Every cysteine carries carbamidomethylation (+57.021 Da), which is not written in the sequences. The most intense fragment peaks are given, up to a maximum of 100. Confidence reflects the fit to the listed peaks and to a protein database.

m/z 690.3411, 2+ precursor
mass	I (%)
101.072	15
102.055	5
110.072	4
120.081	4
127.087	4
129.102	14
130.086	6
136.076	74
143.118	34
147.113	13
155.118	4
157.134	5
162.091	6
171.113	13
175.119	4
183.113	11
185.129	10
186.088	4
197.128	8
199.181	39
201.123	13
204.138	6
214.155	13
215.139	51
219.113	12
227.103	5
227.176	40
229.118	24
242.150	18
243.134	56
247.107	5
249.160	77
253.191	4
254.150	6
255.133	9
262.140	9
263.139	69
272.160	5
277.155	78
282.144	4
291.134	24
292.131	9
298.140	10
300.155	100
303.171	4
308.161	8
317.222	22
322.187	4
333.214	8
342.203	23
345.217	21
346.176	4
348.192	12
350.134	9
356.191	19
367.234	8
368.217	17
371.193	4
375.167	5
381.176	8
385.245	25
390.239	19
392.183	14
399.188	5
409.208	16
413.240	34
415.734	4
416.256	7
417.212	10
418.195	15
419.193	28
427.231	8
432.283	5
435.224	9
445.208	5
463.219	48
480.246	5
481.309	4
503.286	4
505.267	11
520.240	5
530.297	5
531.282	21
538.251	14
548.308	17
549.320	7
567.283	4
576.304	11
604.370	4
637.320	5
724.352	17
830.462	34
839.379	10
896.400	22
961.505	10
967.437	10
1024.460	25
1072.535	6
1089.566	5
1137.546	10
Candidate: LELGAGDSVEFDK
ID confidence: 99%
Modifications: none
Mass error: +4.4 ppm
Observed mass: 1378.668 Da
Fragment ions:
immonium E	102.055
immonium F	120.081
y_1-H2O	129.102
y_1-NH3	130.086
y_1	147.113
a_2	215.139
b_2	243.134
y_2	262.140
a_4	385.245
y_3-NH3	392.183
y_3	409.208
b_4	413.240
y_4-H2O	520.240
y_4	538.251
y_5	637.320
y_6	724.352
y_7	839.379
y_8	896.400
y_9	967.437
y_10	1024.460
y_11	1137.546

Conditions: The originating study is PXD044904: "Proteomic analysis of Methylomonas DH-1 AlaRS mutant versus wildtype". Sample origin: Methylomonas sp. The proteins had been digested by trypsin. These are HCD spectra acquired on Q Exactive Plus.